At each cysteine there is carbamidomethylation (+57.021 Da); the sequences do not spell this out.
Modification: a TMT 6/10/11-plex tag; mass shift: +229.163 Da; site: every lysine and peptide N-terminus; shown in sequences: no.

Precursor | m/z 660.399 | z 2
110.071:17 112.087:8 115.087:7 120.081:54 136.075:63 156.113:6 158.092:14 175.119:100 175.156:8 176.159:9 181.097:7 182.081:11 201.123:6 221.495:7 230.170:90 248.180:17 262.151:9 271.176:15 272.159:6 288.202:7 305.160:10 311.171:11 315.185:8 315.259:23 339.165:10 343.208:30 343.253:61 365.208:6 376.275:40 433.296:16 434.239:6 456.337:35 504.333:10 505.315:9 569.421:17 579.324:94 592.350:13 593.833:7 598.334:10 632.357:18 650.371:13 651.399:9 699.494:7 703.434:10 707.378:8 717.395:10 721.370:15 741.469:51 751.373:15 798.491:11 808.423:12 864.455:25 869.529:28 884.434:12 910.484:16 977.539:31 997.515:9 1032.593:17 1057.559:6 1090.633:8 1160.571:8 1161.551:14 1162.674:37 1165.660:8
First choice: LILGDGAYLR
P(correct): 99%
Elemental formula: C58[13C]4H103N14[15N]O16 | Matched intensity: 57% | Protein match: Uncharacterized protein (DQK91_11690, A0A6P1ZI58) | Position in protein: 34-43 | Species: Oceanidesulfovibrio marinus | Measured neutral mass: 1318.783 Da | Termini: one end was not made by the enzyme | Order not shown by the fragments: G4-D5
Peak labels:
y_1	175.119
y_5	579.324
whole tag	230.170
imm. Y	136.075
b_1	343.253
b_5	741.469
b_2	456.337
y_9	977.539
b_7	869.529
y_8	864.455
a_1	315.259
b_8	1032.593
b_3	569.421
y_2-NH3	271.176
y_7	751.373
y_1-NH3	158.092
b_6	798.491
y_6-NH3++	339.165
imm. R-NH3	112.087
y_2	288.202
y_3-NH3	434.239

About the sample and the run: Derived from Oceanidesulfovibrio marinus. Protease for the digest: trypsin. Spectra from Q Exactive Plus, fragmentation method HCD.